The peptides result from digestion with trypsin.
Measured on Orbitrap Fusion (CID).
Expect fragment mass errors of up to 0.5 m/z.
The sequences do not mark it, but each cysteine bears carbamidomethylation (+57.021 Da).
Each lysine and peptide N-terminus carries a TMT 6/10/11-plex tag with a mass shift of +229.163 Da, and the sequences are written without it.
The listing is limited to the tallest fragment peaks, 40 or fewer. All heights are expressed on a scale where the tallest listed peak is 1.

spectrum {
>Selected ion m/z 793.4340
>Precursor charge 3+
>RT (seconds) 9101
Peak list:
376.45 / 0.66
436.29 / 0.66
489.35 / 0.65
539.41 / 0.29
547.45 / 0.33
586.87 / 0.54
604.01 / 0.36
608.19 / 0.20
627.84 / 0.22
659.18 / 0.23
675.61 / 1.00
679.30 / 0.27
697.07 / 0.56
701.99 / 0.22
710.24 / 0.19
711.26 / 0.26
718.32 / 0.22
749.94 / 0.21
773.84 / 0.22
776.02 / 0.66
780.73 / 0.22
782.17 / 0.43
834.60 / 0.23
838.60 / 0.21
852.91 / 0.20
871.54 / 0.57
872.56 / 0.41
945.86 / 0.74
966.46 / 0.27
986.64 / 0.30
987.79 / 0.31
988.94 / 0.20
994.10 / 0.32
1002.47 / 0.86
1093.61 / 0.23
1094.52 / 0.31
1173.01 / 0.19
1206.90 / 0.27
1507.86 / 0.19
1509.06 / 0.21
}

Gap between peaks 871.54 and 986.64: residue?
They sit 115.10 apart, and that matches aspartate (D) (residue mass 115.03).

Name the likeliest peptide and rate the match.
TNMVPTGYLWDPDGLIK
How sure: almost certain, 99%

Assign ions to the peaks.
376.45 [y1], 436.29 [y6 2+], 489.35 [y2], 547.45 [b8 2+], 586.87 [y8 2+], 604.01 [b9 2+], 675.61 [b4], 697.07 [b10 2+], 852.91 [y13 2+], 871.54 [y6], 945.86 [b15 2+], 986.64 [y7], 1002.47 [b16 2+], 1093.61 [b8], 1206.90 [b9], 1507.86 [b11]